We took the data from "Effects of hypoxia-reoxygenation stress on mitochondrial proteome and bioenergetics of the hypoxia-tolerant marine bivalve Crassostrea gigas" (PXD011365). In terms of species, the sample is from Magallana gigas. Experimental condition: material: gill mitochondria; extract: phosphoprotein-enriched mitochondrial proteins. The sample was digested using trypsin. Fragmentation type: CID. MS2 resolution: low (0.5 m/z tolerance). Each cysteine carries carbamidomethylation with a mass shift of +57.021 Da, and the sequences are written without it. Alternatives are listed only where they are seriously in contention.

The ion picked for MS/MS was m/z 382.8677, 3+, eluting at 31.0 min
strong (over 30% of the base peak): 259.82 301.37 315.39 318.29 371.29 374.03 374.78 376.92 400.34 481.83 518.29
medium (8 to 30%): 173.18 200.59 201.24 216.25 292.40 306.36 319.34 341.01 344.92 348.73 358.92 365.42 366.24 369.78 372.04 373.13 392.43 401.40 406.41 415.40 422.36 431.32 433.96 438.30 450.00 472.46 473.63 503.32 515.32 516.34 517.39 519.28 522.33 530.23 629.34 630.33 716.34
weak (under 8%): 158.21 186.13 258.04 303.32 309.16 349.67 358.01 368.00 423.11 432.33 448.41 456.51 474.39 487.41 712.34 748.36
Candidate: SFHSAVSIGNK 99%
Formula: C50H79N15O16; Precursor mass error: -1.4 ppm; Intensity explained: 39%; Bonds covered: 5 of 10; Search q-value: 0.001; Neutral mass: 1145.581 Da; Stretches of unproven order: S1-S4, G9-K11
Peak annotations: y4++ = 216.25; y5++ = 259.82; b6-H2O++ = 306.36; y6++ = 309.16; b6++ = 315.39; y3 = 318.29; y7++ = 344.92; b7++ = 358.92; p-H2O+++ = 376.92; b8-H2O++ = 406.41; b8++ = 415.40; y4 = 431.32; y4 isotope = 432.33; y5 = 518.29; y5 isotope = 519.28; b5 = 530.23; b6 = 629.34; b6 isotope = 630.33; b7 = 716.34